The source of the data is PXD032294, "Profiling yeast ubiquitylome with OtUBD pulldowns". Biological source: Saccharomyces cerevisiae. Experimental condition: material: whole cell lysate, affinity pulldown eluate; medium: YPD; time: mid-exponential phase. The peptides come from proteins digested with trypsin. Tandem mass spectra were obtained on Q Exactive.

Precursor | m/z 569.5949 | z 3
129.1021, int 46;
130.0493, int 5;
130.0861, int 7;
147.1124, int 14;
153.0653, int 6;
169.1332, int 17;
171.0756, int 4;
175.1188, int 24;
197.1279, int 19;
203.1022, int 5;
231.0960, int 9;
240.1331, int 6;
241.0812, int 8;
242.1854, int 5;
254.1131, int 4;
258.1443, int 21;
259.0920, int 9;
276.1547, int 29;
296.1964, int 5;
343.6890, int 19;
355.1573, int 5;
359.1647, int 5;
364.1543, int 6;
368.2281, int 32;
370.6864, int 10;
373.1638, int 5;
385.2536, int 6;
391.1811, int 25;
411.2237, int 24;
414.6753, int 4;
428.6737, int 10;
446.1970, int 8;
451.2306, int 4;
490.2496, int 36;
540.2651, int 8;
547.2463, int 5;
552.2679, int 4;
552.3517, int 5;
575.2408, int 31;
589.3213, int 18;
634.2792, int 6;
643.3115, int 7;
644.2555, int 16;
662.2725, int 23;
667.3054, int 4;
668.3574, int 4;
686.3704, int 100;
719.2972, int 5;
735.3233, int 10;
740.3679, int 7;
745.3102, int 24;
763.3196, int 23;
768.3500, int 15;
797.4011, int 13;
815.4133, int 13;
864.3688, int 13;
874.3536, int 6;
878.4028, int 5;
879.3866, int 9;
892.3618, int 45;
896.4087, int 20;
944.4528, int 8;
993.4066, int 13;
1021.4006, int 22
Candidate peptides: {"SRDSESTEEPVVDEK": "confident"}
PTMs: none | Elemental formula: C68H111N19O32 | Error: -0.8 ppm | Share of listed intensity explained: 77% | Protein match: ATP-dependent RNA helicase HAS1 (HAS1, Q03532) | Species: Saccharomyces cerevisiae | Residues whose order the peaks leave open: S1-D3
Ions assigned:
129.1021: y(1)-H2O
130.0861: y(1)-NH3
147.1124: y(1)
169.1332: internal PV-CO
197.1279: internal PV
203.1022: internal TE-CO
231.0960: internal TE
241.0812: internal EE-H2O
258.1443: y(2)-H2O
259.0920: internal EE
276.1547: y(2)
296.1964: internal PVV
343.6890: y(6)^2
359.1647: b(3)
391.1811: y(3)
411.2237: internal PVVD
446.1970: b(4)
490.2496: y(4)
540.2651: internal PVVDE
547.2463: a(5)
575.2408: b(5)
589.3213: y(5)
634.2792: a(6)
644.2555: b(6)-H2O
662.2725: b(6)
668.3574: y(6)-H2O
686.3704: y(6)
735.3233: a(7)
745.3102: b(7)-H2O
763.3196: b(7)
797.4011: y(7)-H2O
815.4133: y(7)
864.3688: a(8)
874.3536: b(8)-H2O
892.3618: b(8)
944.4528: y(8)
993.4066: a(9)
1021.4006: b(9)